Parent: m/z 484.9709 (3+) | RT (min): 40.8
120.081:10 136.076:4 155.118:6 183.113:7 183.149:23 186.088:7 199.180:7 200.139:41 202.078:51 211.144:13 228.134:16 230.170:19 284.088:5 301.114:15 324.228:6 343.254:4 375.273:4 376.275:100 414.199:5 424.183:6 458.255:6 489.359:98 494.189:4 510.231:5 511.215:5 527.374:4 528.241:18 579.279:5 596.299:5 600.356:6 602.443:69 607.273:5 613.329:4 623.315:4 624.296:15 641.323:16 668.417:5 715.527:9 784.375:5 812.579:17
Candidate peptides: {"NLGQDLPILLK(+229.16)": "99%"}
Formula: C64[13C]4H118N15[15N]O18
Calculated monoisotopic mass: 1451.8915 Da
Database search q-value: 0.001
Precursor neutral mass: 1451.891 Da
Stretches of unproven order: N1-L2, G3-D5
Peak labels:
- internal LP-CO, 183.149
- internal GQ, 186.088
- a2, 200.139
- internal LP, 211.144
- b2, 228.134
- intact tag, 230.170
- internal GQD, 301.114
- internal LPI, 324.228
- y1, 376.275
- internal LGQD, 414.199
- y2, 489.359
- b5-H2O, 510.231
- b5-NH3, 511.215
- b5, 528.241
- y3, 602.443
- a6, 613.329
- b6-H2O, 623.315
- b6-NH3, 624.296
- b6, 641.323
- y4, 715.527
- y5, 812.579

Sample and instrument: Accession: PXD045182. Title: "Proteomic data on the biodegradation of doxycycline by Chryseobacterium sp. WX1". The sample is from Chryseobacterium sp. P567. Digestion was done with trypsin. Spectra from Orbitrap Exploris 480, fragmentation method HCD.